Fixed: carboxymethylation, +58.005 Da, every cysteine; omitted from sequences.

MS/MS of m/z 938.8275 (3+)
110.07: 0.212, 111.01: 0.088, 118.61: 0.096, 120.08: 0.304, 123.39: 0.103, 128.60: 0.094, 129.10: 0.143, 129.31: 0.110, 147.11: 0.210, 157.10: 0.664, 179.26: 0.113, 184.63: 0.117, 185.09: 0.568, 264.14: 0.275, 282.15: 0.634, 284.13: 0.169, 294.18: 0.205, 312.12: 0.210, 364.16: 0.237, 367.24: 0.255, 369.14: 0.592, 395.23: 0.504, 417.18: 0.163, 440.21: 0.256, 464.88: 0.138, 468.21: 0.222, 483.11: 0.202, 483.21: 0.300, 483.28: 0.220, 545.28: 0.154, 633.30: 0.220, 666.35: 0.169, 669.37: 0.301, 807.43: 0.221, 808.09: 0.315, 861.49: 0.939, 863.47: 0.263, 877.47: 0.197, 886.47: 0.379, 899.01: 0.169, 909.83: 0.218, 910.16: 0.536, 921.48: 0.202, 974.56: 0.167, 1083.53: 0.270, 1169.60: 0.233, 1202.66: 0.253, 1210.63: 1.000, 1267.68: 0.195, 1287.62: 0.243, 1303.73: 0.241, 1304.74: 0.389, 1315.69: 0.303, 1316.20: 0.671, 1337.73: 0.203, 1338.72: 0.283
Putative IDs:
1. SPPLPQK[Biotin]DLFQPEHLPLQTQFK [low]
Neutral mass: 2813.461 Da
What each peak is: 110.07 H immonium | 120.08 F immonium | 129.10 y1-H2O | 147.11 y1 | 157.10 a2 | 185.09 b2 | 264.14 b3-H2O | 282.15 b3 | 294.18 y2 | 364.16 internal PEH | 367.24 a4 | 395.23 b4 | 545.28 b8(2+) | 666.35 b10-H2O(2+) | 861.49 y7 | 863.47 y14(2+) | 877.47 y20(3+) | 974.56 y8 | 1210.63 y18(2+) | 1315.69 y20(2+) | 1316.20 y20(2+) 13C | 1337.73 y11 | 1338.72 y11 13C

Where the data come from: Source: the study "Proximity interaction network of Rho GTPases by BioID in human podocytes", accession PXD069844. Origin (species): Homo sapiens. BioID proximity labelling in immortalized human podocytes with BirA-tagged RhoA, Rac1 and Cdc42 baits. Baits cover wild-type, nucleotide-free and constitutively active forms to map interactors of each nucleotide state. Sample details: material: immortalized podocytes, streptavidin pulldown; treatment: BioID bait Rac1; genotype: nucleotide-free mutant. The digest was prepared with trypsin. Measurements were performed with Orbitrap Fusion as the instrument.